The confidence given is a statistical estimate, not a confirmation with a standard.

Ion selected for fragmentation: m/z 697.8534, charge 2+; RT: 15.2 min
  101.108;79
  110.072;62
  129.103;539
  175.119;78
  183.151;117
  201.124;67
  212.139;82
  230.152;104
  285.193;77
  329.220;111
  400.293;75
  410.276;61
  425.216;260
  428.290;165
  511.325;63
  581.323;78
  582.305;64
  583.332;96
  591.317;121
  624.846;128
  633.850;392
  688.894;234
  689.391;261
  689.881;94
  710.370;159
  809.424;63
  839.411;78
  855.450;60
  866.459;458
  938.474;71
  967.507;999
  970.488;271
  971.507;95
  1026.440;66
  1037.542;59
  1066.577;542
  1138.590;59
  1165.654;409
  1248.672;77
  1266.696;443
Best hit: VIRDELEDSYR
Match confidence: 90%
Modified residues: none
Molecular formula: C59H95N17O22
Precursor error: +6.1 ppm
Explained intensity: 10%
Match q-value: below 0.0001
Protein: HTH ArsR-type DNA-binding domain protein (DEACI_2871, A0A8S0W425)
Measured neutral mass: 1393.692 Da
Stretches of unproven order: V1-R3, D4-E7, S9-Y10
Fragment annotation:
  970.49 b8
  425.22 y3
  175.12 y1
  1026.44 y8
  855.45 b7
Further peaks fit a co-eluting peptide: KTVVTGVEMFRK, 2+, precursor 697.90. Ions: b2 230.15, b3 329.22, b4 428.29, y4 581.32, y5 710.37, y7 866.46, y8 967.51, y9 1066.58, b11 1248.67, y11 1266.70

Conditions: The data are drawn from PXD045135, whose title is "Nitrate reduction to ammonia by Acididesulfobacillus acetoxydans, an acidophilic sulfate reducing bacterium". The origin of the sample is Acididesulfobacillus acetoxydans. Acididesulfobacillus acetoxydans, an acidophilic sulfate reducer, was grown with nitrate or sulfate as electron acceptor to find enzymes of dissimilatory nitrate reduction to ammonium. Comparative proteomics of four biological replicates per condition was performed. Recorded for this sample: strain: DSM 29876; material: cells; medium: anoxic basal medium with glycerol and yeast extract; time: mid-exponential phase; treatment: nitrate as electron acceptor (20 mM nitrate). The peptides result from digestion with trypsin. These are HCD spectra acquired on Orbitrap Exploris 480.